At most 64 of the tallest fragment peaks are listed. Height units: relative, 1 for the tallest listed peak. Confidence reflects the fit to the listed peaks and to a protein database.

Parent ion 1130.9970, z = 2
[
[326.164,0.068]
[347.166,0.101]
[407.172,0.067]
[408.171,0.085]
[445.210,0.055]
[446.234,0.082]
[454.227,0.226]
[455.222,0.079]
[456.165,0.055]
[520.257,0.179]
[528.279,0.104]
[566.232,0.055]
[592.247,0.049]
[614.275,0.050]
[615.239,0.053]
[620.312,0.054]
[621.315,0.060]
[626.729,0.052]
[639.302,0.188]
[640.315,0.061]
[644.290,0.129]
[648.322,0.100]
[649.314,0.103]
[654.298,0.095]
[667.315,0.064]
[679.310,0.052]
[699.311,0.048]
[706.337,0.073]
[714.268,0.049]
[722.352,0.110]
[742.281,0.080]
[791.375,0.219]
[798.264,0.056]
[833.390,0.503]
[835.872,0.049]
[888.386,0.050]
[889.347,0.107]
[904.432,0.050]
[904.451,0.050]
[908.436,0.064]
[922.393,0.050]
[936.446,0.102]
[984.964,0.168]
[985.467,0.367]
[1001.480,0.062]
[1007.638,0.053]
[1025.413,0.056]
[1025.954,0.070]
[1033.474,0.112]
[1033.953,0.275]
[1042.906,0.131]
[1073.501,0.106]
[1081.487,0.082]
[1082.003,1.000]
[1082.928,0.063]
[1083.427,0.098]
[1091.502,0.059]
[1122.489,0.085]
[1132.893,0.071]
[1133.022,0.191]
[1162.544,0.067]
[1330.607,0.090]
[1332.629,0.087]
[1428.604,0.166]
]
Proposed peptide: GHPDLQGQPAEEIFES(+79.97)VGDR, very high, 99%
Molecular formula: C93H142N27O37P
Error: -0.1 ppm
Intensity explained: 58%
Bonds covered: 10 of 19
Source protein: Protein ERGIC-53 (LMAN1, P49257)
Position in protein: 310-329
Fragment ions: precursor-H3PO4++ = 1082.003; b8 = 833.390; y18-H3PO4++ isotope = 985.467; y18++ = 1033.953; internal-PDLQ = 454.227; y7-H3PO4 = 791.375; b5 = 520.257; y18-H3PO4++ = 984.964; y12 = 1428.604; y6-H3PO4 = 644.290; y7 = 889.347; y17-H3PO4++ = 936.446; y3 = 347.166; b6 = 648.322; y12-H3PO4 = 1330.607; precursor-NH3++ = 1122.489; y4 = 446.234; y6 = 742.281; y10-H3PO4 = 1162.544; b4 = 407.172; b10 = 1001.480; a6 = 620.312; y8-H3PO4 = 904.451

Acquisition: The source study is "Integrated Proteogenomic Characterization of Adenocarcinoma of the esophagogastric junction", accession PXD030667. The origin of the sample is Homo sapiens. The peptides come from proteins digested with trypsin. Measurements were performed with autoflex as the instrument.